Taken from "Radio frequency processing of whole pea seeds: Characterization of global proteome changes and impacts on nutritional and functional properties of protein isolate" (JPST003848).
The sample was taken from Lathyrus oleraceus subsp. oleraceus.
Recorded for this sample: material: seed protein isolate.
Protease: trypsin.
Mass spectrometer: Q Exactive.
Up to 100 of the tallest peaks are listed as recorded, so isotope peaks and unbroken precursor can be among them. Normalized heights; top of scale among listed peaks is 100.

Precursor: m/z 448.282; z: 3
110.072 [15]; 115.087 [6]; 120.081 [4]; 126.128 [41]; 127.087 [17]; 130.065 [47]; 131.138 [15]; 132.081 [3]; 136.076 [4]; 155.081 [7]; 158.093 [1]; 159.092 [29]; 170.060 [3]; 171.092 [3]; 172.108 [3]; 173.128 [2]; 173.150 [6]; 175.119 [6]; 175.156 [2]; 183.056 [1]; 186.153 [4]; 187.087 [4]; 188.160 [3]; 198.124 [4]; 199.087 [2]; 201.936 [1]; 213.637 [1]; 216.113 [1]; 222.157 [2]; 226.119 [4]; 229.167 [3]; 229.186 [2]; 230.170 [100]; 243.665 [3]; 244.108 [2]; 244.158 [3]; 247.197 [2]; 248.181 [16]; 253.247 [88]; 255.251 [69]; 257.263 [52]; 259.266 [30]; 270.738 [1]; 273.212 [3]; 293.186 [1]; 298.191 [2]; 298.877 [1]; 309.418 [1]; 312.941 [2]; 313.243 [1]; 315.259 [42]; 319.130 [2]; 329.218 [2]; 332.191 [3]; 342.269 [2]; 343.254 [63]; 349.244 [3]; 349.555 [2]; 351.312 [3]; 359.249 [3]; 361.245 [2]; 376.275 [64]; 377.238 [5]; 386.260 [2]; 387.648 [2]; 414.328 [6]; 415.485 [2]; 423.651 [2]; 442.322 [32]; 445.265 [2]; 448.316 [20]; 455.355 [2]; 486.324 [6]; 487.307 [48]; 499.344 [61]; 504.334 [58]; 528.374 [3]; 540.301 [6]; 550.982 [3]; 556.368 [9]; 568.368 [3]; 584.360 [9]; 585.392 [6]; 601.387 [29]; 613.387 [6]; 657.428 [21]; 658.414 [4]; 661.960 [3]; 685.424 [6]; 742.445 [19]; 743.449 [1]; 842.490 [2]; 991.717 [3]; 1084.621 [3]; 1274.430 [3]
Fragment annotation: y1 +K(tmt) = 376.28, y2 +Q = 504.33, y3 +P = 601.39, y4 +G = 658.41, b1 +(tmt)-I = 343.25, b2 +V = 442.32, b3 +G = 499.34, b4 +W = 685.42, b5 +G = 742.45, y1-NH3 = 359.25, y2-H2O = 486.32, y2-NH3 = 487.31, y2-NH3++ = 244.16, y3-NH3 = 584.36, a1 = 315.26, a2 = 414.33, a4 = 657.43, internal GP-CO = 127.09, internal GP = 155.08, internal PQ-CO = 198.12, internal GW-CO = 216.11, internal PQ = 226.12, internal GW = 244.11, Imm-W = 159.09, intact tag = 230.17, reporter ion = 126.13, reporter ion = 131.14, b5 iso1 = 743.45
Proposed peptides:
1. (tmt)-IVGWGPQK(tmt) | 0.99
Monoisotopic mass: 1341.8175 Da; Intensity explained: 58%; Cleavages seen: 7 of 7; Species: Pisum sativum; Measured neutral mass: 1341.824 Da